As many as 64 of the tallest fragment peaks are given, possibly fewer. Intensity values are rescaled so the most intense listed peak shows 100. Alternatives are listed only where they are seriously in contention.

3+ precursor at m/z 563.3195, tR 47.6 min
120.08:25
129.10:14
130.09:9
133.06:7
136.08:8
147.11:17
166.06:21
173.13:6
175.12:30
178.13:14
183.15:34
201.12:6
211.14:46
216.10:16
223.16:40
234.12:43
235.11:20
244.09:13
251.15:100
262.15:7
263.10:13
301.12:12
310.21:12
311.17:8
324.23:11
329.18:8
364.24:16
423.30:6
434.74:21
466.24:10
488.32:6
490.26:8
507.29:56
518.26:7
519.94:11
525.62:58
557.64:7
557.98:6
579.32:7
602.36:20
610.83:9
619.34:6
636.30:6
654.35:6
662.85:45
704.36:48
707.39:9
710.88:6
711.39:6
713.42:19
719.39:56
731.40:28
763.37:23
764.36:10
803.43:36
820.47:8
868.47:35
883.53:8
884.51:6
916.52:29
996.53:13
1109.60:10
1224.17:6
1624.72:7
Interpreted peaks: y1 +R at 175.12, y4 +SIL at 488.32, y5 +N at 602.36, y6 +E at 731.40, y7 +H at 868.47, y7(2+) at 434.74, y8 +Q at 996.53, y9 +L at 1109.60, y10(2+) +Q at 619.34, y11(2+) +S at 662.85, y12(2+) +I at 719.39, y13(3+) +H at 525.62, b2 +LH at 251.15, b3 +I at 364.24, b5 +SQ at 579.32, b7 +LQ at 820.47, y8-NH3(2+) at 490.26, y10-NH3(2+) at 610.83, y11-NH3(2+) at 654.35, y12-NH3(2+) at 710.88, a2 at 223.16, parent-NH3(3+) at 557.64, int IS-CO at 173.13, int IS at 201.12, int SQ at 216.10, int EN at 244.09, int ISQ-H2O at 311.17, int ISQ at 329.18, int HISQ at 466.24, y12-NH3(2+) 13C at 711.39
Interpretation: LHISQLQHENSILR [confident]
Calculated monoisotopic mass: 1686.9166 Da; Intensity explained: 50%; Protein: Dynactin subunit 1 (Dctn1, O08788); Position in protein: 1102-1115; Precursor neutral mass: 1686.937 Da; Order taken from the database: S11-L13

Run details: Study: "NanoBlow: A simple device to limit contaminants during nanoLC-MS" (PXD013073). The sample was prepared from Mus musculus. The study tests a simple gas-curtain device (NanoBlow) that keeps contaminant ions out of the mass spectrometer inlet during nanoLC-MS. A mouse brain tryptic digest was injected repeatedly at two peptide loads to follow contaminant build-up and peptide identifications over many injections. Sample conditions: material: brain tryptic digest; dose: 100 ng peptide injected. Protease: trypsin. The peptide ions were fragmented by HCD; the mass spectrometer was Q Exactive.